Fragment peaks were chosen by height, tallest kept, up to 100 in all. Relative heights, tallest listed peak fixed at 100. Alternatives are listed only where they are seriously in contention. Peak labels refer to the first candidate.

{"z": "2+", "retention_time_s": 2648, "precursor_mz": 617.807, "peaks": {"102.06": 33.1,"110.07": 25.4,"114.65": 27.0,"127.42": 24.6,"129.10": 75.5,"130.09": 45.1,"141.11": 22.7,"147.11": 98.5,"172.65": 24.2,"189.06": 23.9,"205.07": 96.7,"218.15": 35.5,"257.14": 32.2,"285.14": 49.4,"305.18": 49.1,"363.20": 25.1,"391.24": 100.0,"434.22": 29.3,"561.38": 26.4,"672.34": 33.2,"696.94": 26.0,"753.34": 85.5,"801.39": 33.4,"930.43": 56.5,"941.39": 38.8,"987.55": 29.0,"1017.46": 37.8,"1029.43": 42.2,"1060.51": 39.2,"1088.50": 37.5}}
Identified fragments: immonium E at 102.06, y1-18 at 129.10, y1-17 at 130.09, y1 at 147.11, y2 at 218.15, y3 at 305.18, y4 at 434.22, b5 at 672.34, b6 at 801.39, b7 at 930.43, b8 at 1017.46, a9 at 1060.51, b9 at 1088.50
Possible sequences:
1. RVETWEESAK (confidence 99%)
Modified residues: none; Monoisotopic mass: 1233.5990 Da; Explained intensity: 46%; Bond coverage: 5 of 9; From protein: Remorin C-terminal domain-containing protein (PHYPA_010557, A0A2K1KC75); Position in protein: 181-190; Residues whose order the peaks leave open: R1-W5

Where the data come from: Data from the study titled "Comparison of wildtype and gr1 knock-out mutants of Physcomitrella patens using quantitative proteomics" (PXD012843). The analysed material came from Physcomitrium patens. Sample details: material: protonema; treatment: high light; time: 1 h; mixed genotypes: wild type background (plastid roGFP2 sensor line) and gr1 knockout. The enzyme used for digestion was trypsin. MS2 spectra: HCD, acquired on Q Exactive.